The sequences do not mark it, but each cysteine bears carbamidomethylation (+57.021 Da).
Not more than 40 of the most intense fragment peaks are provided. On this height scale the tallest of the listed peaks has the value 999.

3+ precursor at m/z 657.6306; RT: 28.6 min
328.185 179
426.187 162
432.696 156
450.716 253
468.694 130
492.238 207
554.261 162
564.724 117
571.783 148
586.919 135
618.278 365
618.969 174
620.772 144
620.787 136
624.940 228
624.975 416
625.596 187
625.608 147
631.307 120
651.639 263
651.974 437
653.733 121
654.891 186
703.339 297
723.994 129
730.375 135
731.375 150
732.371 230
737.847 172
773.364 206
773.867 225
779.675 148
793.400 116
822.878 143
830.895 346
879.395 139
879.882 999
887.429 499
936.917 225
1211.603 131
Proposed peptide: VLDAS[Phospho]GHHETLIGEEQR
Probability: 98%
Modifications: phosphorylation on S5 | Molecular formula: C79H128N25O32P | Calculated monoisotopic mass: 1969.8895 Da | Error: -9.9 ppm | Protein: KICSTOR complex protein ITFG2 (ITFG2, Q969R8) | Location: 100-116 | Precursor neutral mass: 1969.870 Da | Order taken from the database: V1-L2, A4-S5, G6-H7, H8-L11, G13-R17
Peak annotations: {"879.882": "y15^2", "887.429": "y16-98^2", "651.974": "prec-17^3", "624.975": "prec-98^3", "618.278": "y5", "830.895": "y15-98^2", "703.339": "y12^2", "651.639": "prec-18^3", "773.867": "y14-98^2 M+1", "773.364": "y14-98^2", "328.185": "b3", "737.847": "y13-98^2", "731.375": "y6", "571.783": "b11-98^2", "620.772": "b11^2", "586.919": "y15^3", "1211.603": "y10"}

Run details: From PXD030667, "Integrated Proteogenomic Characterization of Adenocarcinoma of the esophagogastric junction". Sample source (organism): Homo sapiens. Proteogenomic study of adenocarcinoma of the esophagogastric junction (AEG), profiling the proteome and phosphoproteome of tumor tissues and paired normal adjacent tissues from 103 untreated patients. Tumor versus normal differences and proteomic subtypes of tumors were examined. Digest: trypsin. The instrument used was autoflex.